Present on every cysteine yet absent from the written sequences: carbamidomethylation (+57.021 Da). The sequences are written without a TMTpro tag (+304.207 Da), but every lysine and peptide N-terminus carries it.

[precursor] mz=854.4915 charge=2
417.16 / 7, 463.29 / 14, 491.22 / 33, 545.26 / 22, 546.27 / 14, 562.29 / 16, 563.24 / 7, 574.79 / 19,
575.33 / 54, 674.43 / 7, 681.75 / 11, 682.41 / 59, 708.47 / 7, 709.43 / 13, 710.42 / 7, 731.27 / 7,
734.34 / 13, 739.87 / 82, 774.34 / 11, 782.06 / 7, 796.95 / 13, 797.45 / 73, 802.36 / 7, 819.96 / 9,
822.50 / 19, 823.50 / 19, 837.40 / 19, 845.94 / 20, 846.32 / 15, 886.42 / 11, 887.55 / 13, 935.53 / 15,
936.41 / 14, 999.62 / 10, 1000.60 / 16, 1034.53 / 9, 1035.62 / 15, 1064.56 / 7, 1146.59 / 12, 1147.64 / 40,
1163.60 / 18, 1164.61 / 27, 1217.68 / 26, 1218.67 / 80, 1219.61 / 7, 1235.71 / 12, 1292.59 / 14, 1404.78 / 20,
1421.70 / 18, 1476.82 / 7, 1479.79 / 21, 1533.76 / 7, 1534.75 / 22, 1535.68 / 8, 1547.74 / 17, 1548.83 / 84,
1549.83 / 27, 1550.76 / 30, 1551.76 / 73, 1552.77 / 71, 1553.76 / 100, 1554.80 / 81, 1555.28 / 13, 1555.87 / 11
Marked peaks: 491.22 b_1, 1217.68 y_11, 545.26 y_5, 1404.78 b_10, 822.50 b_4, 1163.60 b_7, 562.29 b_2, 935.53 b_5, 463.29 a_1, 709.43 b_3, 1146.59 y_10, 886.42 y_8, 999.62 y_9, 1034.53 b_6, 674.43 y_6, 710.42 b_3 M+1, 563.24 b_2 M+1, 1533.76 b_11
Top candidate: WAFLIVEALGER (fairly high)
Chemical formula: C75[13C]7H127N17[15N]2O20; Calculated monoisotopic mass: 1706.9680 Da; Share of listed intensity explained: 17%; Organism: Streptomyces formicae; Precursor neutral mass: 1706.968 Da

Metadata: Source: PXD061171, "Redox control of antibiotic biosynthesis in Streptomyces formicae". The analysed material came from Streptomyces formicae. The sample: material: whole-cell biomass; medium: SFM agar; time: 5 days growth. The proteins had been digested by trypsin. These are CID spectra acquired on Orbitrap Eclipse. Low-resolution MS/MS; allow 0.5 m/z on fragment masses.